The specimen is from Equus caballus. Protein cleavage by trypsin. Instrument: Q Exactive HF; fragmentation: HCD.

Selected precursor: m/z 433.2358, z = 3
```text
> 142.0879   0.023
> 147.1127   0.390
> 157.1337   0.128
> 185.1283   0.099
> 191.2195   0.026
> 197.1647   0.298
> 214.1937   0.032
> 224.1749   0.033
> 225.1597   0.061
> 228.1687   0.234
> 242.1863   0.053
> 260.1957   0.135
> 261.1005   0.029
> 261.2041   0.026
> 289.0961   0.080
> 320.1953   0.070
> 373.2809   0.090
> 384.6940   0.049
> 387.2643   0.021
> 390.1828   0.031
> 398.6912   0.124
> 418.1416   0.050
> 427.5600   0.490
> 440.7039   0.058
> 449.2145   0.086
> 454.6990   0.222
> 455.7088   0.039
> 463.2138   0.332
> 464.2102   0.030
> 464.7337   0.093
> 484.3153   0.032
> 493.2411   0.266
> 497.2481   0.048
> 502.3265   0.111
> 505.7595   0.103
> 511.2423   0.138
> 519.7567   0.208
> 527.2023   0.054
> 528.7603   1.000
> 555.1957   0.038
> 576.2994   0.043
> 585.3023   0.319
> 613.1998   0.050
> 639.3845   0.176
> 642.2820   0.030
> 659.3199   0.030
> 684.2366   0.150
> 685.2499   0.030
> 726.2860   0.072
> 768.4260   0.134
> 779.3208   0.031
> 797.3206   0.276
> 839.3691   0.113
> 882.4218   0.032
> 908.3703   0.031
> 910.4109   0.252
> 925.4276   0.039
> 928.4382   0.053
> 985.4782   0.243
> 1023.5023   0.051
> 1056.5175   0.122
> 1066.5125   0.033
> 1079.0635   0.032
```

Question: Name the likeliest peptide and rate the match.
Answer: KIAGC[Carbamidomethyl]EHELLK
P(correct): 99%

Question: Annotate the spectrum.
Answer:
mz,ion
528.76,y9^2
427.56,precursor-NH3^3
147.11,y1
463.21,b8^2
585.30,y10^2
493.24,y8^2
985.48,y8
454.70,b8-NH3^2
519.76,b9^2
639.38,y5
511.24,b9-NH3^2
260.20,y2
768.43,y6
157.13,internal-IA-CO
398.69,b7^2
1056.52,y9
502.33,y4
185.13,internal-IA
464.73,y7^2
373.28,y3
289.10,internal-AGC[Carbamidomethyl]
320.20,y5^2
225.16,b2-NH3
242.19,b2
418.14,internal-AGC[Carbamidomethyl]E
576.30,b10^2
925.43,b8
224.17,b2-H2O
214.19,a2
484.32,y4-H2O
390.18,b7-NH3^2
659.32,b6